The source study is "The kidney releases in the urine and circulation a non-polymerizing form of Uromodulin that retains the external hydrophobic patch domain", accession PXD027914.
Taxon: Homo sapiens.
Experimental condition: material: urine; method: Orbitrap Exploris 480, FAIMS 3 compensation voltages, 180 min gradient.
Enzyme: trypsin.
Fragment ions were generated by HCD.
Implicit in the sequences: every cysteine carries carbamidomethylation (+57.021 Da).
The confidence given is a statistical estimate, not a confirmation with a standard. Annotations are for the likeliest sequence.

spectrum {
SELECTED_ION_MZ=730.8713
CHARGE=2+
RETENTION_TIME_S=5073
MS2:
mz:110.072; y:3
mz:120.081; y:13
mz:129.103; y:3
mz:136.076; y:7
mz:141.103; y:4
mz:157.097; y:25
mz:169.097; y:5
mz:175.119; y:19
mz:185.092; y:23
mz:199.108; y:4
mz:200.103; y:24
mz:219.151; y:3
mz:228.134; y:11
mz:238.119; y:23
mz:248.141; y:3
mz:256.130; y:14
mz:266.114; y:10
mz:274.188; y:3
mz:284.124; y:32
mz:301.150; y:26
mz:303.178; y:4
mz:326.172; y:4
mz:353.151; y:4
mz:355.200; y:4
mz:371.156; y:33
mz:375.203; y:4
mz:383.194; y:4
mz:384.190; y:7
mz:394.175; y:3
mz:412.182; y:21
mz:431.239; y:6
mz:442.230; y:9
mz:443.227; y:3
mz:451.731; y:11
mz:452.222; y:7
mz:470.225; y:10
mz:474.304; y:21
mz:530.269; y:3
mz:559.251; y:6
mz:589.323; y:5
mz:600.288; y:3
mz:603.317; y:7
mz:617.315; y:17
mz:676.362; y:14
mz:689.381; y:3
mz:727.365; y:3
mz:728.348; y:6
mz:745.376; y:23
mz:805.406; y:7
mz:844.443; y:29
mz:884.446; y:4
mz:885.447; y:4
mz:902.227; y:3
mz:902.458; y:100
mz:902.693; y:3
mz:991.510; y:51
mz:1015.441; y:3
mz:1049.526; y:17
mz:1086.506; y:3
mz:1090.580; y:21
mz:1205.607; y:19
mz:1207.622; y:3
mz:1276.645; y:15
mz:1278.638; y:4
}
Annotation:
y1: 175.12
y2: 303.18
y3: 431.24
y4: 617.32
y5: 745.38
y6: 844.44
y7: 991.51
y8: 1090.58
y9: 1205.61
y10: 1276.65
b2: 185.09
b3: 256.13
b4: 371.16
b5: 470.23
y4-NH3: 600.29
y5-NH3: 728.35
b3-H2O: 238.12
a2: 157.10
a3: 228.13
a5: 442.23
int PA-CO: 141.10
int PA: 169.10
int PAD: 284.12
int FVQ: 375.20
int PADV: 383.19
immonium F: 120.08
First choice: SPADVFVQWQQR - good, 90%
Mods: none; Calculated mass: 1459.7208 Da; Error: +4.9 ppm; Measured neutral mass: 1459.728 Da; Peptide ends: one end was not made by the enzyme; Residues the ladder does not order: S1-P2